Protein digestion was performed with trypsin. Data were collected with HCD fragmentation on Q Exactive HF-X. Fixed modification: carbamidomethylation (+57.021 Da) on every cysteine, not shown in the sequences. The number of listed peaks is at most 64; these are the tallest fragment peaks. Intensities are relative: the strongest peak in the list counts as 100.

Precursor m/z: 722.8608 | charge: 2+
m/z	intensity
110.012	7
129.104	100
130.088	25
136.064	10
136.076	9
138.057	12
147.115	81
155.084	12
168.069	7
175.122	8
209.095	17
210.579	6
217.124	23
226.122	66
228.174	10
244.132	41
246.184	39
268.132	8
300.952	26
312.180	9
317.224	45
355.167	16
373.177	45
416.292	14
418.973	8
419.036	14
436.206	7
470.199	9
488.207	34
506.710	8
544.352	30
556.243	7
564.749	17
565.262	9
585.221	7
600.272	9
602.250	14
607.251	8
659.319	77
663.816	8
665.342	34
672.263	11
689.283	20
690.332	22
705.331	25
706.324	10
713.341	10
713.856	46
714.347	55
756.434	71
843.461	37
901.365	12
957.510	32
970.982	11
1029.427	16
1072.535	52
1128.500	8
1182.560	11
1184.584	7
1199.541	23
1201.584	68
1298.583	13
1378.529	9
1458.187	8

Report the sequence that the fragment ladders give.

At charge 2+, a precursor m/z of 722.8608 gives a neutral mass of 1443.707 Da.

y-ion series, C-terminus onward, starting at 19.018 (water plus a proton):
y1 147.115: +128.097 = K
y2 246.184: +99.069 = V
y3 317.224: +71.040 = A
y4 416.292: +99.068 = V
y5 544.352: +128.060 = Q
y7 756.434: +212.082 = a gap that could be D + P
y8 843.461: +87.027 = S
y9 957.510: +114.049 = N
y10 1072.535: +115.025 = D
y11 1201.584: +129.049 = E
Remaining mass between the last y ion and MH+: 243.13 = a gap that could be D + K, or R + S

b series, read from the N-terminus, starting from a proton (1.007):
b2 244.132: +243.125 = a gap that could be D + K, or R + S
b3 373.177: +129.045 = E
b4 488.207: +115.030 = D
b5 602.250: +114.043 = N
b6 689.283: +87.033 = S
b8 901.365: +212.082 = a gap that could be D + P
b9 1029.427: +128.062 = Q
b10 1128.500: +99.073 = V
b11 1199.541: +71.041 = A
The gap from the last b ion to the whole peptide (MH+, less water) is 227.16, which corresponds to a gap that could be K + V

Partial sequence: (243.125 Da)EDNS(212.082 Da)QVAVK.

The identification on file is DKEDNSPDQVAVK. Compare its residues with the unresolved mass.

243.125 = DK (calculated 243.122)
212.082 = PD (calculated 212.080)
Its calculated mass is 1443.684 Da, and the precursor gives 1443.707.

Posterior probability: 0.99
Peak assignments:
y1	147.12
y2	246.18
y3	317.22
y4	416.29
y5	544.35
y7	756.43
y8	843.46
y9	957.51
y10	1072.54
y11	1201.58
y12^2	665.34
b2	244.13
b3	373.18
b4	488.21
b5	602.25
b6	689.28
b8	901.37
b9	1029.43
b10	1128.50
b10^2	564.75
b11	1199.54
b11^2	600.27
y1-H2O	129.10
y1-NH3	130.09
y2-H2O	228.17
b2-H2O	226.12
b3-H2O	355.17
b4-H2O	470.20
b5-NH3	585.22
b6-NH3	672.26
b10-NH3^2	556.24
parent-H2O^2	713.86
parent-NH3^2	714.35